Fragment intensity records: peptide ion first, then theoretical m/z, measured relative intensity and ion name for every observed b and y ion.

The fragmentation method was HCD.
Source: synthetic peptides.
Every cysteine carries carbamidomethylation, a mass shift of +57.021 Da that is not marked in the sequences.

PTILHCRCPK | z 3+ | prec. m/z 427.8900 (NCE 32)
147.113	32	y1
199.108	114	b2
244.166	115	y2
281.671	5	b5++
312.192	43	b3
360.668	25	y5++
404.196	37	y3
425.276	14	b4
429.197	621	y6++
439.737	9	b7++
485.739	625	y7++
519.752	25	b8++
542.281	400	y8++
560.297	77	y4
568.279	4	b9++
592.805	999	y9++
720.328	343	y5
857.387	285	y6
970.471	182	y7

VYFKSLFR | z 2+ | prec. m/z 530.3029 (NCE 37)
175.119	255	y1
263.139	294	b2
322.187	66	y2
325.703	112	y5++
399.237	142	y6++
410.207	7	b3
435.271	110	y3
480.769	182	y7++
522.303	941	y4
625.334	8	b5
650.398	757	y5
797.467	999	y6
960.530	164	y7

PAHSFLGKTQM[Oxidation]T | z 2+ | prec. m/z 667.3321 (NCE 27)
169.097	17	b2
267.101	190	y2
306.156	334	b3
393.188	149	b4
395.159	50	y3
496.207	70	y4
514.758	12	y9++
534.285	73	b10++
540.257	167	b5
583.287	999	y10++
607.803	337	b11++
618.806	198	y11++
624.302	245	y5
653.341	307	b6
681.324	399	y6
710.362	73	b7
794.408	318	y7
838.457	93	b8
939.505	47	b9
941.476	266	y8
1028.508	419	y9
1067.563	116	b10
1165.567	41	y10